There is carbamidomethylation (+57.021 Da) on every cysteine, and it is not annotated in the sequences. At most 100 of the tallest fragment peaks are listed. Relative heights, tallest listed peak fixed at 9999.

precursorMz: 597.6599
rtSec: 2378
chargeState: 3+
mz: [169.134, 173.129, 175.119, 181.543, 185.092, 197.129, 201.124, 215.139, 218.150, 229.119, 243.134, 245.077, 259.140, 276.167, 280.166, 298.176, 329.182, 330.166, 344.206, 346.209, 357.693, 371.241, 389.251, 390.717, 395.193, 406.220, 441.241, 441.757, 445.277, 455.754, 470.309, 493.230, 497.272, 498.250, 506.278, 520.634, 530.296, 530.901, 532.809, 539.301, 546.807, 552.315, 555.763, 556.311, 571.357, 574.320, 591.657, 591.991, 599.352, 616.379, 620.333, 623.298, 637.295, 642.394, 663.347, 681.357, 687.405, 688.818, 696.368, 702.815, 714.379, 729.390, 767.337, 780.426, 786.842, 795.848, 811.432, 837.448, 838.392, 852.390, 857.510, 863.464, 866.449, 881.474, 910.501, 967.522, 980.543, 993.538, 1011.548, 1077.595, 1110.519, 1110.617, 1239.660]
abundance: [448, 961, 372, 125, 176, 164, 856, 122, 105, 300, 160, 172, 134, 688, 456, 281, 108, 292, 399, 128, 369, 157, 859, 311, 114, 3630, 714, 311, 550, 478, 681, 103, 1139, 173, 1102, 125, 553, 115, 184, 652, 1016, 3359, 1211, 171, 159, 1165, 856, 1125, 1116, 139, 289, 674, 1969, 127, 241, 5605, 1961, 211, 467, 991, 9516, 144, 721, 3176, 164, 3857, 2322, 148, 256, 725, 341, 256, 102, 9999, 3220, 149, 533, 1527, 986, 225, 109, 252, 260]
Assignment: RLTVEDPVTVEYITR
How sure: very high
PTMs: none; Mass error: +0.3 ppm; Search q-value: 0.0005; Source protein: Proteasome subunit alpha type-7 (PSMA7, O14818); Organism: Homo sapiens; Precursor neutral mass: 1789.958 Da; Cleavage: one end was not made by the enzyme; Order not fixed by the main ion series: R1-T3
Ion assignments:
m/z 169.134: internal PV-CO
m/z 173.129: internal TV-CO
m/z 175.119: y_1
m/z 197.129: internal PV
m/z 201.124: internal TV
m/z 215.139: internal LT
m/z 229.119: internal VE
m/z 245.077: internal ED
m/z 259.140: y_2-NH3
m/z 276.167: y_2
m/z 280.166: internal PVT-H2O
m/z 298.176: internal PVT
m/z 330.166: internal TVE
m/z 357.693: b_6²⁺
m/z 371.241: b_3
m/z 389.251: y_3
m/z 390.717: y_6²⁺
m/z 406.220: b_7²⁺
m/z 441.241: y_7²⁺
m/z 455.754: b_8²⁺
m/z 470.309: b_4
m/z 493.230: internal TVEY
m/z 497.272: b_9-H2O²⁺
m/z 506.278: b_9²⁺
m/z 530.296: y_9-H2O²⁺
m/z 539.301: y_9²⁺
m/z 546.807: b_10-H2O²⁺
m/z 552.315: y_4
m/z 571.357: a_5
m/z 591.657: precursor-H2O³⁺
m/z 591.991: precursor-H2O³⁺+i
m/z 599.352: b_5
m/z 620.333: b_11²⁺
m/z 663.347: y_5-H2O
m/z 681.357: y_5
m/z 696.368: b_6-H2O
m/z 714.379: b_6
m/z 780.426: y_6
m/z 811.432: b_7
m/z 863.464: y_7-H2O
m/z 881.474: y_7
m/z 910.501: b_8
m/z 980.543: y_8
m/z 993.538: b_9-H2O
m/z 1011.548: b_9
m/z 1077.595: y_9
m/z 1110.617: b_10
m/z 1239.660: b_11

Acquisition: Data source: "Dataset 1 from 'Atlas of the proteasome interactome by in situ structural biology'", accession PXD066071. Species sampled: Homo sapiens. Recorded for this sample: treatment: in situ SDA crosslinking with UV; fraction: SEC fraction 8. Digestion enzyme: trypsin. Instrument = Orbitrap Eclipse.